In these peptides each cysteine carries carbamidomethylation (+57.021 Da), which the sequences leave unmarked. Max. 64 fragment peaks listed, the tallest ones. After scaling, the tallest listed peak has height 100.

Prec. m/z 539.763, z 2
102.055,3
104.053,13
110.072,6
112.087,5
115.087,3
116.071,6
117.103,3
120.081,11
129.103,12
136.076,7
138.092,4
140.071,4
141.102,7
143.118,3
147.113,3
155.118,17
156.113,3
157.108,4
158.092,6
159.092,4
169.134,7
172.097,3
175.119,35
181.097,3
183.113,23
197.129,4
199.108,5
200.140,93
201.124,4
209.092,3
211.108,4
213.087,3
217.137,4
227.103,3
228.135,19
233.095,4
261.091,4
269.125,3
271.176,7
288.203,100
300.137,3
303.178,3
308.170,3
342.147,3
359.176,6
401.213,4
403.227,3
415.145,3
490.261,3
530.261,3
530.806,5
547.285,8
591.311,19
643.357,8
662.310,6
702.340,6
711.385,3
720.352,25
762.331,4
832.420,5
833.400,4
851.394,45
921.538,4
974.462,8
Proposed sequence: NLMETSDIR
ID confidence: very high
Chemical formula: C43H75N13O17S
Intensity explained: 64%
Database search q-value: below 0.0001
Protein: Fatty acid synthase subunit alpha (cel-1, V5IMT9)
Protein positions: 915-923
Protein's organism: Neurospora crassa
Neutral mass: 1077.511 Da
Order not fixed by the main ion series: N1-L2
Peak assignments:
  102.055 immonium E
  104.053 immonium M
  112.087 immonium R-NH3
  157.108 y1-H2O
  158.092 y1-NH3
  175.119 y1
  200.140 a2
  211.108 b2-NH3
  228.135 b2
  233.095 int ME-CO
  261.091 int ME
  271.176 y2-NH3
  288.203 y2
  342.147 b3-NH3
  359.176 b3
  403.227 y3
  490.261 y4
  591.311 y5
  702.340 y6-H2O
  720.352 y6
  851.394 y7

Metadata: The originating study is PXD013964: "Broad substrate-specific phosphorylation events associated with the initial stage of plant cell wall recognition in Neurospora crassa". The sample was taken from Neurospora crassa. The protease used was trypsin. Instrument | Q Exactive.